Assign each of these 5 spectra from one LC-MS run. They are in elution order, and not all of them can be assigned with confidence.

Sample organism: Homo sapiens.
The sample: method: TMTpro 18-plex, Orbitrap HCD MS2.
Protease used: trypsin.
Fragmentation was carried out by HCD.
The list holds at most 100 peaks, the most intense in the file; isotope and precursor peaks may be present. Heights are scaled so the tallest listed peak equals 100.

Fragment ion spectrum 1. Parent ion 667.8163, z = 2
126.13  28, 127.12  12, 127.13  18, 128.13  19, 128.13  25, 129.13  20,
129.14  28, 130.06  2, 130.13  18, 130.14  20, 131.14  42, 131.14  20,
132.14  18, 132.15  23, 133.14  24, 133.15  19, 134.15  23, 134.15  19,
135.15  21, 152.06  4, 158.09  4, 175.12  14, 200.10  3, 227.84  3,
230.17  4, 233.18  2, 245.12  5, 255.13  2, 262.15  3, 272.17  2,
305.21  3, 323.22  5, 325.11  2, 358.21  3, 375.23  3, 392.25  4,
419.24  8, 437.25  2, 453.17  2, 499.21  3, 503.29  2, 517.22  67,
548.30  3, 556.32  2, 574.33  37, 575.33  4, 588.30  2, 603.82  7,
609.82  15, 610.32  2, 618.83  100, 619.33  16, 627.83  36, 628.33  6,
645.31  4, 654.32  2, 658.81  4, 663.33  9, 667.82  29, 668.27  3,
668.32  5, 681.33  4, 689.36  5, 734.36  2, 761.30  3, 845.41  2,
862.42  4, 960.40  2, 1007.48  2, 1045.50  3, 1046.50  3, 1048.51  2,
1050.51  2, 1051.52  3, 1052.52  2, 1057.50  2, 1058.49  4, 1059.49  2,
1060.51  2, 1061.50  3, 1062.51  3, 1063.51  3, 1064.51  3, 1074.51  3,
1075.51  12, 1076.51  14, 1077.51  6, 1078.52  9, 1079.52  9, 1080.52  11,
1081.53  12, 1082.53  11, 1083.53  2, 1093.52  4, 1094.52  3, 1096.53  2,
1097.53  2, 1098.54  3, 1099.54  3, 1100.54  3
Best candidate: [TMTpro]-SSS[Phospho]DAQLSR (70%); alternatively [TMTpro]-SS[Phospho]SDAQLSR (25%)
Localization is not certain.
Peak identities (first sequence): precursor-H3PO4++ (618.83), tag reporter (131.14), y5 (574.33), precursor++ (667.82), tag reporter (126.13), tag reporter (129.14), tag reporter (128.13), tag reporter (133.14), tag reporter (132.15), tag reporter (134.15), tag reporter (135.15), tag reporter (130.14), tag reporter (131.14), tag reporter (129.13), tag reporter (134.15), tag reporter (133.15), tag reporter (128.13), tag reporter (132.14), tag reporter (127.13), tag reporter (130.13), precursor-H3PO4++ M+1 (619.33), y1 (175.12), tag reporter (127.12), b4-H3PO4 (663.33), precursor++ M+1 (668.32), y2-NH3 (245.12), y6 (689.36), b6-H3PO4 (862.42), y1-NH3 (158.09), b1 (392.25), y5 M+1 (575.33), precursor-H2O++ (658.81), b3-H3PO4 (548.30), int. AQ (200.10), y2 (262.15), b4 (761.30), y3 (375.23), whole tag (305.21), y3-NH3 (358.21), y8-H3PO4 (845.41), b5-H3PO4 (734.36), y5-H2O (556.32), y4 (503.29), b6 (960.40)

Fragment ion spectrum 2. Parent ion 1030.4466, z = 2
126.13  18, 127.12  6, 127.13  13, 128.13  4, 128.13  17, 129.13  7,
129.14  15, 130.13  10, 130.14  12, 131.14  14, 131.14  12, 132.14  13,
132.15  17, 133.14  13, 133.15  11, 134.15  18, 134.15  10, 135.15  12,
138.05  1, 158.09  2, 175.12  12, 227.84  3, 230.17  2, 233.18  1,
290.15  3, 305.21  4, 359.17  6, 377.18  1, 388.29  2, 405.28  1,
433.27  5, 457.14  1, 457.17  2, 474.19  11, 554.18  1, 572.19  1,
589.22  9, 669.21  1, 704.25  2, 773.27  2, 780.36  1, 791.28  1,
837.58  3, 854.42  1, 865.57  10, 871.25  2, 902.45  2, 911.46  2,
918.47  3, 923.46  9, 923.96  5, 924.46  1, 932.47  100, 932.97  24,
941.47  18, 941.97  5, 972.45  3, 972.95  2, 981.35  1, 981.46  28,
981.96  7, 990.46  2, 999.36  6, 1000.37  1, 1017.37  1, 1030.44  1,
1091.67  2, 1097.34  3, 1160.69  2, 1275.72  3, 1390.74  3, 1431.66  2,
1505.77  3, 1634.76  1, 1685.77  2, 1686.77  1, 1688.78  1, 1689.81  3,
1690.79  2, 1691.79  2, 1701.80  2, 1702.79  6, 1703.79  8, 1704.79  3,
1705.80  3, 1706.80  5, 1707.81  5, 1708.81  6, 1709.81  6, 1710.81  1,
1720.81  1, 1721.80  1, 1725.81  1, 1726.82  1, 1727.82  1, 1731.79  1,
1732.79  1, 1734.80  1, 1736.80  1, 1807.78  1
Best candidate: [TMTpro]-QK[TMTpro]PES[Phospho]DDDS[Phospho]DR (99%)
Mass error: -0.3 ppm; Intensity explained: 55%; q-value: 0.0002
Peak identities: precursor-H3PO4++ (981.46), tag reporter (126.13), tag reporter (134.15), tag reporter (128.13), tag reporter (132.15), tag reporter (129.14), tag reporter (131.14), tag reporter (132.14), tag reporter (133.14), tag reporter (127.13), tag reporter (130.14), y1 (175.12), tag reporter (135.15), tag reporter (131.14), tag reporter (133.15), y4-H3PO4 (474.19), tag reporter (134.15), tag reporter (130.13), b2 (865.57), y5-H3PO4 (589.22), precursor-H3PO4++ M+1 (981.96), tag reporter (129.13), y3-H3PO4 (359.17), tag reporter (127.12), b1 (433.27), tag reporter (128.13), whole tag (305.21), b7-H3PO4 (1390.74), y2 (290.15), b6-H3PO4 (1275.72), b8-H3PO4 (1505.77), y9-H3PO4 (1097.34), a2 (837.58), b4 (1091.67), y6-H3PO4 (704.25), y1-NH3 (158.09), y7-H3PO4 (871.25), b5-H3PO4 (1160.69), a1 (405.28), precursor++ (1030.44), y3 (457.14)

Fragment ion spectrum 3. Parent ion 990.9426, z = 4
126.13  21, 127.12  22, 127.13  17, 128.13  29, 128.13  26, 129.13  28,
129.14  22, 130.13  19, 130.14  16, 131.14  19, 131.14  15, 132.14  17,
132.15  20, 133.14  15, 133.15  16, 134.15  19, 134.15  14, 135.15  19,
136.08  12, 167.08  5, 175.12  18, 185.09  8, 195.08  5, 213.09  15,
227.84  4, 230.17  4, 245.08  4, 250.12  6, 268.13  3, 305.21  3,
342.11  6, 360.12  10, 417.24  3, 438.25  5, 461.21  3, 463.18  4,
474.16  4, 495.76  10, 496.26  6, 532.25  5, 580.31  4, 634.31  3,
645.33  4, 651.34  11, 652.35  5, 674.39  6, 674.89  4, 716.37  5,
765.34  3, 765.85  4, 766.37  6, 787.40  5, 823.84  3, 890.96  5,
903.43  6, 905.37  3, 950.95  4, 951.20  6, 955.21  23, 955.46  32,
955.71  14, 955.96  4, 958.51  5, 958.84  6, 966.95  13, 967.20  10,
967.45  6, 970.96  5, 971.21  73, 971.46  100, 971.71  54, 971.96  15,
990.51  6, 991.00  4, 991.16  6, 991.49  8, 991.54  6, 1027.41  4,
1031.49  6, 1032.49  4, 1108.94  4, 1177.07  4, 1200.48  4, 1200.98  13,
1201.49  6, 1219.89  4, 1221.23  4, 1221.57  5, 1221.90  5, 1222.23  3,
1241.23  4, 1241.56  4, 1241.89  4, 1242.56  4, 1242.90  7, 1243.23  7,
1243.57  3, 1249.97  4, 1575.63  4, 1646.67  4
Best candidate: [TMTpro]-LRGEDDY[Phospho]NM[Oxidation]DENEAESETDK[TMTpro]QAALAGNDR (60%); alternatively [TMTpro]-LRGEDDYNM[Oxidation]DENEAES[Phospho]ETDK[TMTpro]QAALAGNDR (25%)
Localization is not certain.
Peak identities (first sequence): tag reporter (128.13), tag reporter (129.13), tag reporter (128.13), tag reporter (129.14), tag reporter (127.12), tag reporter (126.13), tag reporter (132.15), tag reporter (135.15), tag reporter (134.15), tag reporter (130.13), tag reporter (131.14), y1 (175.12), tag reporter (132.14), tag reporter (127.13), tag reporter (130.14), tag reporter (133.15), tag reporter (133.14), tag reporter (131.14), tag reporter (134.15), imm. Y (136.08), b6++ (495.76), y10++ (674.39), b6++ M+1 (496.26), y5 (532.25), b5++ (438.25), y7 (716.37), y8 (787.40), y10++ M+1 (674.89), y6 (645.33), whole tag (305.21), y4 (461.21)

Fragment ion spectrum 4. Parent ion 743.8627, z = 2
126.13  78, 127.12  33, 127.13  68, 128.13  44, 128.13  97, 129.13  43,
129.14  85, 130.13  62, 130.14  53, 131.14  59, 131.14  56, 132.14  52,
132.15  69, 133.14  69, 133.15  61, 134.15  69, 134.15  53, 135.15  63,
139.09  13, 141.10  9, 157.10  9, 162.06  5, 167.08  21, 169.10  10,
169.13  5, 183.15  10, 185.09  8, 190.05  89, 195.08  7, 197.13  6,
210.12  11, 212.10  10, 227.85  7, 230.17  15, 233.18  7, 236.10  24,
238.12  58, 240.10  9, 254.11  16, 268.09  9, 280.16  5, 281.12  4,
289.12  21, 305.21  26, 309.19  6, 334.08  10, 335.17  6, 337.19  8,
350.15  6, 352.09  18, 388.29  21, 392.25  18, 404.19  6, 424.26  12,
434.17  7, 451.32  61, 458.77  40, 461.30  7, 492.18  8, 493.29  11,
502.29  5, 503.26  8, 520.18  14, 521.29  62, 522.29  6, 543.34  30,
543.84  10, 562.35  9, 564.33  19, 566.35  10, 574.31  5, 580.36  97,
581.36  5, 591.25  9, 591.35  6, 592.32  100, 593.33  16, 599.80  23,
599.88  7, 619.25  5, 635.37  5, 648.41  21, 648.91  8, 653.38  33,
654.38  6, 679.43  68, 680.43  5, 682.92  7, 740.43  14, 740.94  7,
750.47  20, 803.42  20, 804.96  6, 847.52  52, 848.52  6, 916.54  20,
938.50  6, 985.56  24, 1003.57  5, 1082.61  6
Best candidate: [Acetyl]-M[Oxidation]VPSS[Phospho]PAVEK[TMTpro] (98%)
Mass error: -0.2 ppm; Intensity explained: 68%
Peak identities: y2 (580.36), tag reporter (128.13), b1 (190.05), tag reporter (129.14), tag reporter (126.13), tag reporter (133.14), tag reporter (132.15), tag reporter (134.15), y3 (679.43), tag reporter (127.13), tag reporter (135.15), tag reporter (130.13), y1 (451.32), tag reporter (133.15), tag reporter (131.14), tag reporter (131.14), tag reporter (134.15), tag reporter (130.14), tag reporter (132.14), y5 (847.52), tag reporter (128.13), tag reporter (129.13), y6-H3PO4++ (458.77), tag reporter (127.12), whole tag (305.21), y8++ (599.80), b2 (289.12), y6-H3PO4 (916.54), y4 (750.47), int. PSS[Phospho] (352.09), int. PSS[Phospho]PA (520.18), y5++ (424.26), int. PSS[Phospho]-H2O (334.08), y2-H2O (562.35), y5 M+1 (848.52), int. PSS[Phospho]PAV (619.25), y7-H3PO4 (1003.57), a1 (162.06), y3 M+1 (680.43), y7-H3PO4++ (502.29), y2 M+1 (581.36)

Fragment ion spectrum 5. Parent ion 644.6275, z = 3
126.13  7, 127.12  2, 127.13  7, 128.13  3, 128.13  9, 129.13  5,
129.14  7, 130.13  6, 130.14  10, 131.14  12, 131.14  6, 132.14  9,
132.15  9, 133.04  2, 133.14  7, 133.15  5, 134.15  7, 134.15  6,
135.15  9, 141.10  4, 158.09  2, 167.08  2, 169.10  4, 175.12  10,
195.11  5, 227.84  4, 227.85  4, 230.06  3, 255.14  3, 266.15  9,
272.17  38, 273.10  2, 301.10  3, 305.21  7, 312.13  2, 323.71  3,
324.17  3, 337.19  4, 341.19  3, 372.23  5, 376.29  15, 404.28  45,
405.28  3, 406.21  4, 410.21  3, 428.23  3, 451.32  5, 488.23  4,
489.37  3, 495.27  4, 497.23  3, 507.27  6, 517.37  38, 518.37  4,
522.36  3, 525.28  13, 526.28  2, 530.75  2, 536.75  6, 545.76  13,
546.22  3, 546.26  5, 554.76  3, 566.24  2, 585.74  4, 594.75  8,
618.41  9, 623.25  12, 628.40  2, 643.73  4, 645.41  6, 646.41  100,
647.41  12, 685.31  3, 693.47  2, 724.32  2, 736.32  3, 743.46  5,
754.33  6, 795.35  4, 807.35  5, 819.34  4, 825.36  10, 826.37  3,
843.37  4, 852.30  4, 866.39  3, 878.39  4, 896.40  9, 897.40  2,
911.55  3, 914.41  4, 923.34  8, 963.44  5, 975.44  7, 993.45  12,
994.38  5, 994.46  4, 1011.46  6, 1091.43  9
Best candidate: [TMTpro]-VIEPPAAS[Phospho]C[Carbamidomethyl]PSS[Phospho]PR (95%)
Mass error: +1.1 ppm; Intensity explained: 72%; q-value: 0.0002
Peak identities: b3 (646.41), b1 (404.28), b2 (517.37), y2 (272.17), a1 (376.29), y5-H3PO4 (525.28), b3 M+1 (647.41), y5 (623.25), tag reporter (131.14), y1 (175.12), tag reporter (130.14), tag reporter (135.15), tag reporter (132.15), tag reporter (128.13), tag reporter (132.14), a3 (618.41), y10-H3PO4 (1091.43), int. PPA (266.15), y8-H3PO4 (923.34), y11-H3PO4++ (594.75), tag reporter (129.14), tag reporter (126.13), tag reporter (133.14), tag reporter (134.15), tag reporter (127.13), whole tag (305.21), tag reporter (131.14), tag reporter (130.13), tag reporter (134.15), tag reporter (133.15), int. PP (195.11), y9-H3PO4 (994.38), tag reporter (129.13), b4 (743.46), int. PA (169.10), int. PA-CO (141.10), y7-H3PO4 (852.30), int. PPAA (337.19), b2 M+1 (518.37), y10-H3PO4++ (546.22), a2 (489.37), b6 (911.55), tag reporter (128.13), y6-H3PO4 (685.31), y4-H3PO4 (428.23), y2-NH3 (255.14), b1 M+1 (405.28), y3-H3PO4 (341.19), y1-NH3 (158.09), imm. C(cam) (133.04), b3-H2O (628.40), y5++ (312.13), tag reporter (127.12), y5-H3PO4 M+1 (526.28)